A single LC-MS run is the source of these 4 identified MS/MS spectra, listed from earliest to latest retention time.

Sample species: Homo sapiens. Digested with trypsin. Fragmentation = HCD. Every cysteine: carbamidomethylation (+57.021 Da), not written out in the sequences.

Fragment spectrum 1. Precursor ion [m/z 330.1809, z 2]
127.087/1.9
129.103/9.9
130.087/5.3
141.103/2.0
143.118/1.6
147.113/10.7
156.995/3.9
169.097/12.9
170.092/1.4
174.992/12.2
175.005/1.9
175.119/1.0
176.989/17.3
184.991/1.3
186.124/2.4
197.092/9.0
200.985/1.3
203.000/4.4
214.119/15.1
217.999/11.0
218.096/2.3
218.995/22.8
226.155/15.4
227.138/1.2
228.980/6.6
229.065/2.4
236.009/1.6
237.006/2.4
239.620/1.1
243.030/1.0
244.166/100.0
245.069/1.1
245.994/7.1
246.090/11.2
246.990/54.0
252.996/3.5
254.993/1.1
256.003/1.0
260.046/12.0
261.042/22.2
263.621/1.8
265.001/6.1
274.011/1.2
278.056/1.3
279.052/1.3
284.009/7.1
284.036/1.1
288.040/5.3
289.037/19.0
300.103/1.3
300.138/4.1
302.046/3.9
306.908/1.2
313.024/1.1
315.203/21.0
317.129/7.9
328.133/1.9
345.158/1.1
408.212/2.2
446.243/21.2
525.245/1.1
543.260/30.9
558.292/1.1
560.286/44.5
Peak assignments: 244.166 -> y(2), 560.286 -> y(5), 543.260 -> y(5)-NH3, 446.243 -> y(4), 315.203 -> y(3), 226.155 -> y(2)-H2O, 214.119 -> b(2), 169.097 -> internal-AP, 246.090 -> internal-NM, 147.113 -> y(1), 129.103 -> y(1)-H2O, 197.092 -> b(2)-NH3, 317.129 -> internal-NMA, 130.087 -> y(1)-NH3, 300.138 -> internal-MAP, 186.124 -> a(2), 218.096 -> internal-NM-CO, 141.103 -> internal-AP-CO, 328.133 -> b(3)-NH3, 227.138 -> y(2)-NH3, 345.158 -> b(3)
Leading candidate: VNMAPK (confidence 99%)
Elemental formula: C28H50N8O8S
Calculated monoisotopic mass: 658.3472 Da
Error: +0.0 ppm
Bonds covered: 5 of 5
Order taken from the database: none

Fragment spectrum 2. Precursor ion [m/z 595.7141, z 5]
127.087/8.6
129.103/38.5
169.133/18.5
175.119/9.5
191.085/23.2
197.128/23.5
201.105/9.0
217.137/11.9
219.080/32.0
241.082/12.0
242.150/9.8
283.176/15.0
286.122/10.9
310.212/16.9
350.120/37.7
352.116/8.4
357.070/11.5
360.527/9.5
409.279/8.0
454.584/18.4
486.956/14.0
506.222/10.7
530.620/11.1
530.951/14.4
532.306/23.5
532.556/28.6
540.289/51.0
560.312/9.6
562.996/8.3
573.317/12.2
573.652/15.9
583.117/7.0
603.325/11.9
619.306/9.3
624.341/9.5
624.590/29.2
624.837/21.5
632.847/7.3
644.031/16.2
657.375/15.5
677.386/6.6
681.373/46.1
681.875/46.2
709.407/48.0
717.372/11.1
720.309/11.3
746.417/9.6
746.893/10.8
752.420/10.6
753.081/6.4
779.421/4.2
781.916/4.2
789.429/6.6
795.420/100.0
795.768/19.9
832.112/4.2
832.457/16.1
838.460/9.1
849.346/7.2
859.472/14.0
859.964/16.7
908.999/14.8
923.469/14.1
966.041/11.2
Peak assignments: 795.420 -> y(14)²⁺, 540.289 -> y(9)²⁺, 709.407 -> y(19)³⁺, 681.875 -> y(12)²⁺+i, 681.373 -> y(12)²⁺, 350.120 -> b(3), 219.080 -> b(2), 197.128 -> internal-PV, 191.085 -> a(2), 169.133 -> internal-PV-CO, 454.584 -> y(12)³⁺, 310.212 -> internal-PVI, 644.031 -> y(17)³⁺, 573.652 -> y(15)³⁺+i, 283.176 -> internal-PGK, 908.999 -> y(16)²⁺, 530.951 -> y(14)³⁺+i, 859.472 -> y(15)²⁺, 573.317 -> y(15)³⁺, 720.309 -> b(6), 530.620 -> y(14)³⁺, 286.122 -> b(3)-CH4SO, 746.893 -> y(13)²⁺, 752.420 -> y(20)³⁺, 242.150 -> internal-LQ, 360.527 -> y(9)³⁺, 175.119 -> y(1), 409.279 -> internal-PVIV, 632.847 -> y(11)²⁺, 849.346 -> b(7)
Leading candidate: M[+15.9949]AMLQEEPVIVKPMPGKPNTQNPPRR (confidence 95%)
Elemental formula: C128H216N38O37S3
Calculated monoisotopic mass: 2973.5351 Da
Error: -0.3 ppm
Bonds covered: 13 of 25
Order taken from the database: M1-A2, L4-E6, P8-V9, G16-K17, P18-R25

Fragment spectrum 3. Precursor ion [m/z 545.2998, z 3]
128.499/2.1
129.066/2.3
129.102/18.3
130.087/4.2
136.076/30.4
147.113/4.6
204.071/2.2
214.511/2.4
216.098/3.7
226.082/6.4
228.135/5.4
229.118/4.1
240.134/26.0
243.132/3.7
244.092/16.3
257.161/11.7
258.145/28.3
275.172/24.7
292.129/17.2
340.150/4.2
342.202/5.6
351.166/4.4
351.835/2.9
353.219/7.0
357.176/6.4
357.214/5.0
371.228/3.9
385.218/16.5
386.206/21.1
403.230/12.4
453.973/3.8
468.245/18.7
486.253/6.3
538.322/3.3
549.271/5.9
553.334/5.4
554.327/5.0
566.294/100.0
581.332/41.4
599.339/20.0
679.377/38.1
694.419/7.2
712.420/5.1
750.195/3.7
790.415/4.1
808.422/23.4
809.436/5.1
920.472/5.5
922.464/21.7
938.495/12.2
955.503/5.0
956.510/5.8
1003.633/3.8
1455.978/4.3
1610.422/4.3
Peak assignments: 566.294 -> y(4), 581.332 -> b(5)-H2O, 679.377 -> y(5), 136.076 -> imm(Y), 258.145 -> b(2), 240.134 -> b(2)-H2O, 275.172 -> y(2), 808.422 -> y(6), 922.464 -> y(7), 386.206 -> y(3)-NH3, 599.339 -> b(5), 468.245 -> b(4)-H2O, 129.102 -> y(1)-H2O, 292.129 -> internal-YQ, 385.218 -> y(3)-H2O, 244.092 -> internal-NE, 403.230 -> y(3), 257.161 -> y(2)-H2O, 694.419 -> b(6)-H2O, 226.082 -> internal-NE-H2O, 357.176 -> internal-LNE, 486.253 -> b(4), 549.271 -> y(4)-NH3, 956.510 -> b(8)+i, 342.202 -> internal-VEI, 228.135 -> internal-LN, 712.420 -> b(6), 809.436 -> b(7)-NH3, 357.214 -> b(3), 955.503 -> b(8), 147.113 -> y(1), 130.087 -> y(1)-NH3, 790.415 -> y(6)-H2O, 229.118 -> internal-VE, 243.132 -> internal-EI, 216.098 -> internal-NE-CO
Leading candidate: Q[+0.9840]KVEILNELYQQK (confidence 99%)
Elemental formula: C73H120N18O24
Calculated monoisotopic mass: 1632.8723 Da
Error: +3.2 ppm
Bonds covered: 11 of 12
Order taken from the database: Q1-K2

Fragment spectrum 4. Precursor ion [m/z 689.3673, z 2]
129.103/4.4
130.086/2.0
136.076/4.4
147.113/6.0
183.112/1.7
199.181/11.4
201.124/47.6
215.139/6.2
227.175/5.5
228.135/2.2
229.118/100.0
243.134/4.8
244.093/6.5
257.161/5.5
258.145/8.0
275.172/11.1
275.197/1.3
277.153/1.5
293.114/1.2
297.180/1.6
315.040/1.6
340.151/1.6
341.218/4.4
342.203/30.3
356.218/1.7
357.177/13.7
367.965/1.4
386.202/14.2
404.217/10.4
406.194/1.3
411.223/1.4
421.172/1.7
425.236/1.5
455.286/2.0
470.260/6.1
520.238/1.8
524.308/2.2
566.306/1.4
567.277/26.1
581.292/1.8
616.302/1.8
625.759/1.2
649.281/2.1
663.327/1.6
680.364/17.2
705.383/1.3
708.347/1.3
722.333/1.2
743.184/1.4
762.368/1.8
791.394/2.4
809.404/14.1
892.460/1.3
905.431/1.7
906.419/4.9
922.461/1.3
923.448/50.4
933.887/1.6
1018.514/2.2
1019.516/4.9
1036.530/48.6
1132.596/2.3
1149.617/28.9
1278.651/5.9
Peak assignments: 229.118 -> b(2), 923.448 -> y(7), 1036.530 -> y(8), 201.124 -> a(2), 342.203 -> b(3), 1149.617 -> y(9), 567.277 -> y(4), 680.364 -> y(5), 386.202 -> y(3)-H2O, 809.404 -> y(6), 357.177 -> internal-LNE, 199.181 -> internal-IL-CO, 275.172 -> y(2), 404.217 -> y(3), 258.145 -> y(2)-NH3, 244.093 -> internal-NE, 215.139 -> internal-EI-CO, 470.260 -> internal-EILN, 147.113 -> y(1), 1278.651 -> y(10), 227.175 -> internal-IL, 257.161 -> y(2)-H2O, 906.419 -> y(7)-NH3, 243.134 -> internal-EI, 341.218 -> internal-ILN, 136.076 -> imm(Y), 129.103 -> y(1)-H2O, 791.394 -> y(6)-H2O, 1132.596 -> y(9)-NH3, 228.135 -> internal-LN, 1018.514 -> y(8)-H2O, 130.086 -> y(1)-NH3, 455.286 -> b(4), 520.238 -> internal-NELY, 905.431 -> y(7)-H2O, 356.218 -> internal-EIL, 421.172 -> internal-YQ[+0.9840]Q, 277.153 -> internal-LY, 566.306 -> y(9)-H2O²⁺, 293.114 -> internal-YQ[+0.9840]
Leading candidate: VEILNELYQ[+0.9840]QK (confidence 99%)
Elemental formula: C62H100N14O21
Calculated monoisotopic mass: 1376.7187 Da
Error: +0.9 ppm
Bonds covered: 10 of 10
Order taken from the database: none